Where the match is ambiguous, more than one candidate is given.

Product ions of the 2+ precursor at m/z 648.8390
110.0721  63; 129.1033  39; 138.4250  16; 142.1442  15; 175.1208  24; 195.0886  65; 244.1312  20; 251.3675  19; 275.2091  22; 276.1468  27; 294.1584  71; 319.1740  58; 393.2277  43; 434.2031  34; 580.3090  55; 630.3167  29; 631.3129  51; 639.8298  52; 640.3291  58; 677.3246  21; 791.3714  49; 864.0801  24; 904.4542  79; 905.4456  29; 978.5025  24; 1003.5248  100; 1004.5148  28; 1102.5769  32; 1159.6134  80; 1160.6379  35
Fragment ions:
y_1 175.1208
y_3 319.1740
y_4 434.2031
y_6 677.3246
y_7 791.3714
y_8 904.4542
y_9 1003.5248
y_11 1159.6134
y_11^2 580.3090
b_2 195.0886
b_3 294.1584
b_4 393.2277
b_9 978.5025
b_3-18 276.1468
parent-18^2 639.8298
parent-17^2 640.3291
int(KD) 244.1312
imm H 110.0721
Possible sequences:
1. HGVVLNKDDGSR | almost certain
Elemental formula: C53H89N19O19; Precursor mass error: +4.0 ppm; Intensity explained: 73%; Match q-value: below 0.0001; Protein: 4Fe-4S binding domain protein (DEACI_1026, A0A8S0VW55); Organism: Acididesulfobacillus acetoxydans

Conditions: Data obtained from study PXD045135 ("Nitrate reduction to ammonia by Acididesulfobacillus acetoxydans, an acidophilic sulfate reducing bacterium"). Organism: Acididesulfobacillus acetoxydans. Conditions of this sample: strain: DSM 29876; material: cells; medium: anoxic basal medium with glycerol and yeast extract; time: mid-exponential phase; treatment: sulfate as electron acceptor (20 mM sulfate). Protease used: trypsin. Instrument: Orbitrap Exploris 480; fragmentation: HCD.